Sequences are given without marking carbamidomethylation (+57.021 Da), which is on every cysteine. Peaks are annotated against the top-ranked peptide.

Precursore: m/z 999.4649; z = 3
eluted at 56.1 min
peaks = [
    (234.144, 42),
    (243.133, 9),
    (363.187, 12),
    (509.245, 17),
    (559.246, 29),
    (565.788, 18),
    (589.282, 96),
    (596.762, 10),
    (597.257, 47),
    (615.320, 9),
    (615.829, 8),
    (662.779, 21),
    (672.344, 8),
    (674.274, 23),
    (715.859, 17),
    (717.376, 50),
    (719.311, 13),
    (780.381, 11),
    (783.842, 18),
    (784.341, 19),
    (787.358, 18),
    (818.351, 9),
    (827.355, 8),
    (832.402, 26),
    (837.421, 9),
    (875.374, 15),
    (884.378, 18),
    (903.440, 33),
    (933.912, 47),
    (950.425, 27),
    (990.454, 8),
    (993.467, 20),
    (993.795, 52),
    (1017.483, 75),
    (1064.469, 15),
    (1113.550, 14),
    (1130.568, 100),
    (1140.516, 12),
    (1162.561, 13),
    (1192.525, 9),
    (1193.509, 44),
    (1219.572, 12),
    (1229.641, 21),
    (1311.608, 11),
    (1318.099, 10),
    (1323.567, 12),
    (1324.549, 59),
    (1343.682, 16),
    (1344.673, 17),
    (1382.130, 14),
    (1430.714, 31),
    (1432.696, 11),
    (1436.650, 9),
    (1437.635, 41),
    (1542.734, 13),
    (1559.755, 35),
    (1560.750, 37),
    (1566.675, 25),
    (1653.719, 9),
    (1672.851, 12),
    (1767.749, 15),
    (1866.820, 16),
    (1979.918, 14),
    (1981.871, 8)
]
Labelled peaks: y2 +SK 234.14 | y3 +E 363.19 | y5 +PE 589.28 | y6 +K 717.38 | y7 +D 832.40 | y8 +A 903.44 | y9 +N 1017.48 | y9(2+) 509.25 | y10 +I 1130.57 | y10(2+) 565.79 | y11 +V 1229.64 | y11(2+) 615.32 | y12 +N 1343.68 | y12(2+) 672.34 | y13 +S 1430.71 | y13(2+) 715.86 | y14 +E 1559.76 | y14(2+) 780.38 | y15 +I 1672.85 | y21(2+) 1219.57 | b5 559.25 | b6 +D 674.27 | b7 +L 787.36 | b8 +Y 950.43 | b9 +N 1064.47 | b10 +E 1193.51 | b10(2+) 597.26 | b11 +M 1324.55 | b11(2+) 662.78 | b12 +I 1437.64 | b13 +E 1566.68 | b13(2+) 783.84 | b14 +S 1653.72 | b14(2+) 827.36 | b15 +N 1767.75 | b15(2+) 884.38 | b16 +V 1866.82 | b16(2+) 933.91 | b17 +I 1979.92 | b17(2+) 990.45 | b20(2+) +NAD 1140.52 | b24(2+) 1382.13 | y10-17 1113.55 | y14-17 1542.73 | b14-18(2+) 818.35 | b15-18(2+) 875.37 | prec-18(3+) 993.47 | prec-17(3+) 993.80 | internal IE 243.13 | b13(2+) iso1 784.34 | y14 iso1 1560.75
Ranked matches:
#1 TREGN[Deamidated]DLYNEMIESNVINADKPEESK, probable
Modified residues: deamidation on N5 | Residues whose order the peaks leave open: T1-N5, P22-E23, S25-K26

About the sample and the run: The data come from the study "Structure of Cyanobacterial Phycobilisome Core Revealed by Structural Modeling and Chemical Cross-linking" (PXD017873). Sampled organism(s): Synechocystis sp. PCC 6803 substr. GT-S. The study aims to model the structure of the cyanobacterial phycobilisome core and its coupling to the photosystems. Isolated phycobilisome core preparations were cross-linked with an isotope-coded cross-linker, and the cross-links were identified by mass spectrometry. The cross-link restraints were combined with homology modeling. Recorded for this sample: treatment: BS3 chemical cross-linking. For digestion, trypsin was used. Run on Q Exactive HF.